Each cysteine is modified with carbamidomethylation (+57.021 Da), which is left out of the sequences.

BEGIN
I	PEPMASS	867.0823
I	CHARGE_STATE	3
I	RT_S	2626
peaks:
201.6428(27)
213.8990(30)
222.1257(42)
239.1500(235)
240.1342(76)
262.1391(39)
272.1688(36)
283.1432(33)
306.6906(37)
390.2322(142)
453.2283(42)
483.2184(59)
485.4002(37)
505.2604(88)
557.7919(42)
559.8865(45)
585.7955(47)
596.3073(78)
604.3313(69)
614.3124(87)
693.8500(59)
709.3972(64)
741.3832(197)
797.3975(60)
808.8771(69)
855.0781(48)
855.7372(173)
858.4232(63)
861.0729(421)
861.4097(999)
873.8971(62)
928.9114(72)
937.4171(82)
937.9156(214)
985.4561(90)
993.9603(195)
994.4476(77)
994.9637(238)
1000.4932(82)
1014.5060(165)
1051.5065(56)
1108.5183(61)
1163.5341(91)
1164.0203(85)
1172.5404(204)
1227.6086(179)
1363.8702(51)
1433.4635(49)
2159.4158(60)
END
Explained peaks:
- 262.1391: y(2)+
- 390.2322: y(3)+
- 505.2604: y(4)+
- 604.3313: y(5)+
- 741.3832: y(6)+
- 1014.5060: y(8)+
- 585.7955: y(10)++
- 1227.6086: y(11)+
- 614.3124: y(11)++
- 937.4171: y(17)++
- 993.9603: y(18)++
- 928.9114: y(17)-NH3++
- 985.4561: y(18)-NH3++
- 1163.5341: y(21)-NH3++
- 239.1500: b(2)-H2O+
- 240.1342: b(2)-NH3+
- 483.2184: b(4)-NH3+
- 596.3073: b(5)-NH3+
- 709.3972: b(6)-NH3+
- 861.0729: precursor-H2O+++
- 861.4097: precursor-NH3+++
Top candidate: QKQDLLEEDDSAGGVCLHVDKDK, 0.90
Modified residues: only the fixed ones | Formula: C107H175N31O42S | Precursor mass error: +0.7 ppm | Share of listed intensity explained: 63% | From protein: CREB/ATF bZIP transcription factor (CREBZF, Q9NS37) | Residues: 313-335 | Neutral mass: 2598.225 Da | Order taken from the database: Q1-L5, E7-A12, G14-V15, C16-L17, D22-K23

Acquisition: Taxonomy: Homo sapiens. Experimental condition: strain: LoVo. The proteins were cleaved with trypsin. The data were collected using HCD fragmentation.